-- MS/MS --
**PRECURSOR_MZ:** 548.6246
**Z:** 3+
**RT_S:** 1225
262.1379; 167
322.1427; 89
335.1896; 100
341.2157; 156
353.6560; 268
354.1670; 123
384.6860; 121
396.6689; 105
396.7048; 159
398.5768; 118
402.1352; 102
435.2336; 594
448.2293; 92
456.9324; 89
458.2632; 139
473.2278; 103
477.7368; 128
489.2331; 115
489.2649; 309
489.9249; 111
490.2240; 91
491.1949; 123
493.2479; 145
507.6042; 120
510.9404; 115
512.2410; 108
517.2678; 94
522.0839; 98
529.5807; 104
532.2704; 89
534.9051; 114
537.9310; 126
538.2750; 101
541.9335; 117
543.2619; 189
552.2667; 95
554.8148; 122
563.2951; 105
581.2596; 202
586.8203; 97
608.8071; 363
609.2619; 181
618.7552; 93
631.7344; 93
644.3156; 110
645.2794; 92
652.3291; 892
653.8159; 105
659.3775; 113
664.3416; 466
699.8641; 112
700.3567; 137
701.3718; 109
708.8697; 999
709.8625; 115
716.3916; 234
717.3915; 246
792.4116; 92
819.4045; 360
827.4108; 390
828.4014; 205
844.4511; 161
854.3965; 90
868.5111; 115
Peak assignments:
y13++	708.8697
y12++	652.3291
y8-NH3	827.4108
y11++	608.8071
y4	489.2649
y7	716.3916
y2	262.1379
y8	844.4511
b3	341.2157
b9++	493.2479
y13-NH3++	700.3567
y6	659.3775
y13-H2O++	699.8641
Leading candidate: NLLSKEDQGGIQVDK
Certainty: 99%
Competing matches: none in contention
PTMs: none; Molecular formula: C69H118N20O26; Calculated monoisotopic mass: 1642.8526 Da; Precursor mass error: -0.4 ppm; Bonds covered: 8 of 14; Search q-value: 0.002; Measured neutral mass: 1642.852 Da; Cleavage: one end was not made by the enzyme; Residues the ladder does not order: N1-L2, K5-D7, G10-I11, Q12-V13, D14-K15

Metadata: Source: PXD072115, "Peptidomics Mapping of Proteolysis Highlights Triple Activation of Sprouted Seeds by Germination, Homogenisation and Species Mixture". Data acquired on timsTOF Pro.